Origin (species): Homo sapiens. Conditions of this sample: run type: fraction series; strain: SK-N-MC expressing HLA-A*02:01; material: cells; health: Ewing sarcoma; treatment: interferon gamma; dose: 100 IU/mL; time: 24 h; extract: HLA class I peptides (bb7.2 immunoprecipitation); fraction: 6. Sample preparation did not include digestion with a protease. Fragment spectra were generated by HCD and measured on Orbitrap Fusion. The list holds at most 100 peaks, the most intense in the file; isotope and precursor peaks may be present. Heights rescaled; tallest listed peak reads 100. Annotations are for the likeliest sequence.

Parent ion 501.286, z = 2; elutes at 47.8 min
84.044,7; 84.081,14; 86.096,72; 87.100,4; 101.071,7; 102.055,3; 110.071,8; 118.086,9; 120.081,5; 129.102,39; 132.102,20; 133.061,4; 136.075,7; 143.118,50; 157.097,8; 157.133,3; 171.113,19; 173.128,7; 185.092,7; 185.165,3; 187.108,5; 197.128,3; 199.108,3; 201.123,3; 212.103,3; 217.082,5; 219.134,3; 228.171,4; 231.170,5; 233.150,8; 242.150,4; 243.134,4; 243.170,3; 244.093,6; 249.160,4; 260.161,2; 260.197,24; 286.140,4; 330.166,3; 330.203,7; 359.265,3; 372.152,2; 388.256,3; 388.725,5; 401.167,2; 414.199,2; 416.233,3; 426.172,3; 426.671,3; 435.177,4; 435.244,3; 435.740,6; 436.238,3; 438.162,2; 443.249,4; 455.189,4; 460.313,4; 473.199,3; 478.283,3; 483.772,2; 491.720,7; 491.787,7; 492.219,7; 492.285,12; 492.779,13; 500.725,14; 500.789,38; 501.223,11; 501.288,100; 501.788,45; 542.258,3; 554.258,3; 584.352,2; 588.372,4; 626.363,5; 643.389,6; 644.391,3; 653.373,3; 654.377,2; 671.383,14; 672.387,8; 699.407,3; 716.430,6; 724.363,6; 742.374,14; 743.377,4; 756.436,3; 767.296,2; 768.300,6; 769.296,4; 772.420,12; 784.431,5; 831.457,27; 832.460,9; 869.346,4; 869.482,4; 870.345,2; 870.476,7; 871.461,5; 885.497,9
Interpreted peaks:
132.102,y1
260.197,y2
359.265,y3
460.313,y4
588.372,y5
716.430,y6
831.457,y7
416.233,y7++
171.113,b2
286.140,b3
414.199,b4
542.258,b5
742.374,b7
870.476,b8
435.740,b8++
243.170,y2-NH3
699.407,y6-NH3
724.363,b7-H2O
143.118,a2
492.285,precursor-H2O++
501.288,precursor++
173.128,internal-TV-CO
201.123,internal-TV
228.171,internal-VK
244.093,internal-DQ
372.152,internal-DQQ
473.199,internal-DQQT
84.044,Imm-Q-NH3
84.081,Imm-K-NH3
86.096,Imm-L/I
101.071,Imm-Q
87.100,Imm-L/I isotope
436.238,b8++ isotope
501.788,precursor++ isotope
743.377,b7 isotope
832.460,y7 isotope
Candidate sequences: {"GLDQQTVKL": "firm, 99%"}
Matched intensity: 56%
Bonds covered: 7 of 8
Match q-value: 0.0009
From protein: Pleckstrin homology domain-containing family M member 2 (PLEKHM2, Q8IWE5)
Protein positions: 664-672
Species: Homo sapiens
Measured neutral mass: 1000.557 Da